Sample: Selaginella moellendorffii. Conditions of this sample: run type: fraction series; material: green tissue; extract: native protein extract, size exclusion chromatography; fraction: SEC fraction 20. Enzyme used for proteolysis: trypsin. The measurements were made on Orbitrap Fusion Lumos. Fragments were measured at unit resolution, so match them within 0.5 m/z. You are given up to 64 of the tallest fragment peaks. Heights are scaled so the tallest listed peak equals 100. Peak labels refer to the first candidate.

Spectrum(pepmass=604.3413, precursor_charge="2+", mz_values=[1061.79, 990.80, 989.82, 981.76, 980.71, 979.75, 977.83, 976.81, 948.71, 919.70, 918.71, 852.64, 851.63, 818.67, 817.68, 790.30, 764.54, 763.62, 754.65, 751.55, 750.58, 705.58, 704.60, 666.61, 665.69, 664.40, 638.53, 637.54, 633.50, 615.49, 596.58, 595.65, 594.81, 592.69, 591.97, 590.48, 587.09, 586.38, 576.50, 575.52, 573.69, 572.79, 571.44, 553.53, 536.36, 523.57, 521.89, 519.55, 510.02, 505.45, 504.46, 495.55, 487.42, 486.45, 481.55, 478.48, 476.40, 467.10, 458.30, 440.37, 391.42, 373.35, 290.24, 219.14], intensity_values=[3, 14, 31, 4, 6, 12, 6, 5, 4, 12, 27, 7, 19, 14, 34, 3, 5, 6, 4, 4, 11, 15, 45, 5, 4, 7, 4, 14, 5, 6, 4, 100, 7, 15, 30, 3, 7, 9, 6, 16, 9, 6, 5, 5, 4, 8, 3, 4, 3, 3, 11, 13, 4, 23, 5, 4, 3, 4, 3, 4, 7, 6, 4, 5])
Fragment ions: 290.24 [b3], 373.35 [b4-H2O], 391.42 [b4], 478.48 [y4], 486.45 [b5-H2O], 487.42 [b5-H2O iso1], 495.55 [y9++], 504.46 [b5], 505.45 [b5 iso1], 575.52 [y5], 576.50 [y5 iso1], 595.65 [prec-H2O++], 615.49 [b6-H2O], 633.50 [b6], 704.60 [y6], 705.58 [y6 iso1], 817.68 [y7], 818.67 [y7 iso1], 918.71 [y8], 919.70 [y8 iso1], 948.71 [b9], 989.82 [y9], 990.80 [y9 iso1], 1061.79 [b10]
Best candidate: FAATIEPAFLK
Confidence: confident
Elemental formula: C59H90N12O15; Share of listed intensity explained: 60%; Backbone bonds with an ion: 8 of 10; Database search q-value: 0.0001; Observed mass: 1206.668 Da